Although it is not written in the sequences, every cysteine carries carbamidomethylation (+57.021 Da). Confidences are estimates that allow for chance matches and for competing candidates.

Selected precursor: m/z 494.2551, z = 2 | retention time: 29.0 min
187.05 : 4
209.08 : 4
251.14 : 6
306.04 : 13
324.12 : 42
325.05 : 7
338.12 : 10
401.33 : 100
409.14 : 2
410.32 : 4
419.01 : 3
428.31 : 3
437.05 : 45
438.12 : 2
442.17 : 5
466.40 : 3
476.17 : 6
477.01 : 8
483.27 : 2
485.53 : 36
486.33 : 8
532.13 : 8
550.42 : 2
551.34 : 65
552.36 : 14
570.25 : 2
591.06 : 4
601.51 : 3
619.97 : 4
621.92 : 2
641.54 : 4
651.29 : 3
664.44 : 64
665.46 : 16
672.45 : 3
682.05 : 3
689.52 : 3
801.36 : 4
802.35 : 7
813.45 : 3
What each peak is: 338.12 -> y2 | 551.34 -> y4 | 664.44 -> y5 | 801.36 -> y6 | 401.33 -> y6²⁺ | 187.05 -> b2 | 324.12 -> b3 | 813.45 -> b7 | 306.04 -> b3-H2O | 485.53 -> precursor-H2O²⁺ | 552.36 -> y4 M+1 | 665.46 -> y5 M+1
Candidate sequences:
1) DAHINVYR	99%
Modified residues: none | Elemental formula: C43H66N14O13 | Monoisotopic mass: 986.4934 Da | Explained intensity: 70% | From protein: Glycosyl transferase family 1 (H641_07727, U1EVH4) | Organism: Cutibacterium granulosum | Measured neutral mass: 986.496 Da | Order not fixed by the main ion series: D1-A2, N5-V6

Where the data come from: The sample material stems from Cutibacterium granulosum DSM 20700. enzyme=trypsin. Fragmentation: CID; instrument: Orbitrap Fusion Lumos. Fragment masses are of low resolution, good to about 0.5 m/z.